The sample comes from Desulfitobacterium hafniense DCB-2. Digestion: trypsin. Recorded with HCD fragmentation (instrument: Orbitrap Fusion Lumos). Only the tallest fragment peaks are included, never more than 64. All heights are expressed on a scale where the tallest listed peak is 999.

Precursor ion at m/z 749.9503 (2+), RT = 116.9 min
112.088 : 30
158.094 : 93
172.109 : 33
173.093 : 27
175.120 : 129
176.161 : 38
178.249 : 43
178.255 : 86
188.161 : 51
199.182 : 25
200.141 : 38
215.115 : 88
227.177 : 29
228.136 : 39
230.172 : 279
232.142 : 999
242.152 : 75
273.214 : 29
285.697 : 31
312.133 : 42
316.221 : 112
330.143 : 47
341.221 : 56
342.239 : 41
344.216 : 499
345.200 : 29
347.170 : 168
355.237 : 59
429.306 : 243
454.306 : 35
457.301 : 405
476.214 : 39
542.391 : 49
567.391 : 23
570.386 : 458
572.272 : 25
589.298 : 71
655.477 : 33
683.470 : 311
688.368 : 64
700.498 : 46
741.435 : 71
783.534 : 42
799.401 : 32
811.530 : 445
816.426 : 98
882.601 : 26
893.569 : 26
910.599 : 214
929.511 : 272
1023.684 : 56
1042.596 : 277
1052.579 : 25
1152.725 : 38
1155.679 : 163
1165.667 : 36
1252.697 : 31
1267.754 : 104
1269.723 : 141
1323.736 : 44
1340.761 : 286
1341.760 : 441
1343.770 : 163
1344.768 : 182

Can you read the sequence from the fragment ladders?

Converting the precursor at m/z 749.9503 (2+) to neutral mass gives 1497.886 Da.

Here is the y series, read from the C-terminus and starting from water plus a proton (19.018):
y1 175.120: +156.102 = R
y2 232.142: +57.022 = G
y3 347.170: +115.028 = D
y4 476.214: +129.044 = E
y5 589.298: +113.084 = L/I
y6 688.368: +99.070 = V
y7 816.426: +128.058 = Q
y8 929.511: +113.085 = L/I
y9 1042.596: +113.085 = L/I
y10 1155.679: +113.083 = L/I
Interval from the last y ion to the full peptide (MH+): 343.21 = N with the terminal +229.16

The b-ion series, read from the N-terminus, with a start of 1.007 (one proton):
b1 344.216: +343.209 = N with the terminal +229.16
b2 457.301: +113.085 = L/I
b3 570.386: +113.085 = L/I
b4 683.470: +113.084 = L/I
b5 811.530: +128.060 = Q
b6 910.599: +99.069 = V
b7 1023.684: +113.085 = L/I
b8 1152.725: +129.041 = E
b9 1267.754: +115.029 = D
MH+ - H2O - last b ion: 213.13 = a gap that fits G + R, or N + V (order open)

The matched sequence, (tmt)-NILLQVLEDGR, has a theoretical mass of 1497.872 Da. The ladders do not distinguish L from I.

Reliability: 99%
Identified fragments:
- imm. R-NH3, 112.088
- y1-NH3, 158.094
- y1, 175.120
- IL-CO internal, 199.182
- QV-CO internal, 200.141
- y2-NH3, 215.115
- IL internal, 227.177
- QV internal, 228.136
- whole tag, 230.172
- y2, 232.142
- LQ internal, 242.152
- a1, 316.221
- y3-NH3, 330.143
- LQV internal, 341.221
- b1, 344.216
- y3, 347.170
- LLQ internal, 355.237
- a2, 429.306
- LLQV internal, 454.306
- b2, 457.301
- y4, 476.214
- a3, 542.391
- b3, 570.386
- y5-NH3, 572.272
- y5, 589.298
- a4, 655.477
- b4, 683.470
- y6, 688.368
- prec-NH3++, 741.435
- a5, 783.534
- y7-NH3, 799.401
- b5, 811.530
- y7, 816.426
- a6, 882.601
- b6-NH3, 893.569
- b6, 910.599
- y8, 929.511
- b7, 1023.684
- y9, 1042.596
- b8, 1152.725
- y10, 1155.679
- b9, 1267.754